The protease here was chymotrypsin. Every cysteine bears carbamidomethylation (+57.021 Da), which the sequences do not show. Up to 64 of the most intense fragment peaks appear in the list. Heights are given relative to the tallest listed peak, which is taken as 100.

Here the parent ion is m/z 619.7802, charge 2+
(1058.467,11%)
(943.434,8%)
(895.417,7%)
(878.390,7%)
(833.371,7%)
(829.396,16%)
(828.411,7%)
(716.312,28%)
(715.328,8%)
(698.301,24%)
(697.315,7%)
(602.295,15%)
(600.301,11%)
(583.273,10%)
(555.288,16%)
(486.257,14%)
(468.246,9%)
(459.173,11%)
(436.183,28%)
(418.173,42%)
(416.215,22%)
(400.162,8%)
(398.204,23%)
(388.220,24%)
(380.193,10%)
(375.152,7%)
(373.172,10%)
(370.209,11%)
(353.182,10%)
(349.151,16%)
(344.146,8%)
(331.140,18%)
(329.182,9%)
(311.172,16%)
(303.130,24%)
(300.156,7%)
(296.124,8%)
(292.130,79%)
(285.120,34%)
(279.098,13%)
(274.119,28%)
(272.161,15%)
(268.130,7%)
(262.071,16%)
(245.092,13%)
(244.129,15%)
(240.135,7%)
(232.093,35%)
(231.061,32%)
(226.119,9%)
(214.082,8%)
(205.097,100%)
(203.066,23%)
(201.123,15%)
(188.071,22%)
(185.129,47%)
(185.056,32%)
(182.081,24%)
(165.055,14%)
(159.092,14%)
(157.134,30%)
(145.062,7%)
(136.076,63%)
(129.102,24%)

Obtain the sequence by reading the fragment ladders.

The precursor is at m/z 619.7802, its charge is 2+, and its neutral mass is 1237.546 Da.

The y-ion series, read from the C-terminus, with a start of 19.018 (water plus a proton):
y1 182.081: +163.063 = Y
y2 296.124: +114.043 = N
y 895.417: +599.293 = a stretch that the mass alone does not identify
Gap between the last y ion and the whole peptide (MH+): 343.14 = a stretch that the mass alone does not identify

Stepping through the b ions from the N-terminus, beginning from a proton (1.007):
b2 231.061: +230.054 = a gap consistent with D + D
b3 344.146: +113.085 = L/I
b4 459.173: +115.027 = D
b6 716.312: +257.139 = possibly E + K, or R + T
b7 829.396: +113.084 = L/I
b8 943.434: +114.038 = N
Remainder from the last b ion to MH+ minus water: 277.11 = possibly N + Y

Sequence with mass gaps: <gap 230.054>LD<gap 257.139>LNNY. Mass does not tell L from I, so L stands for either.

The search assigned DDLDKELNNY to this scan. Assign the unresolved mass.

DD weighs 230.054, for the gap of 230.054.
KE weighs 257.138, for the gap of 257.139.
The peptide's calculated mass is 1237.546 Da.

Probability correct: 0.99
Peak assignments:
ion	m/z
immonium Y	136.076
y1	182.081
a2	203.066
b2	231.061
y2-NH3	279.098
y2	296.124
b3	344.146
DKE internal	373.172
b4	459.173
LDKE internal	486.257
b6-H2O	698.301
b6	716.312
b7	829.396
y7-NH3	878.390
y7	895.417
b8	943.434